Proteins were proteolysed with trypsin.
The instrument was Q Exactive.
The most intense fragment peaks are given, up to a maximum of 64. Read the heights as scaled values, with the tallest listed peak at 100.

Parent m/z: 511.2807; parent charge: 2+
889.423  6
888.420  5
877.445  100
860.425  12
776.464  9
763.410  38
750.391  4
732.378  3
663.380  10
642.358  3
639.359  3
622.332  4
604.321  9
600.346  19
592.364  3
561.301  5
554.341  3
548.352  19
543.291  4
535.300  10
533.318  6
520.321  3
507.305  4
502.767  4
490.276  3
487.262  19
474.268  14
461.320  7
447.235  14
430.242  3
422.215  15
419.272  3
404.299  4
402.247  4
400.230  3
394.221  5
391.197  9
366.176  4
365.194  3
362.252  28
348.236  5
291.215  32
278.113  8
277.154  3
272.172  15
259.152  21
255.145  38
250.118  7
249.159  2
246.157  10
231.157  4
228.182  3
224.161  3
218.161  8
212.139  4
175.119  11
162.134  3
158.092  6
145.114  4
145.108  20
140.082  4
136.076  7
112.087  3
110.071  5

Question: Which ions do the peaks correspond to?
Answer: Imm-R-17 112.087 | Imm-Y 136.076 | tag ion 145.108 | y1-17 158.092 | y1 175.119 | a1 231.157 | y2-17 255.145 | b1 259.152 | y2 272.172 | a2 394.221 | y3 400.230 | b2 422.215 | y4 487.262 | precursor-17^2+ 502.767 | a3 507.305 | b3 535.300 | y5 600.346 | b4-18 604.321 | b4 622.332 | b5-18 732.378 | b5 750.391 | y6 763.410

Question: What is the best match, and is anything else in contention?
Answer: (itraq4)-NYLSQPR
Est. probability: 0.99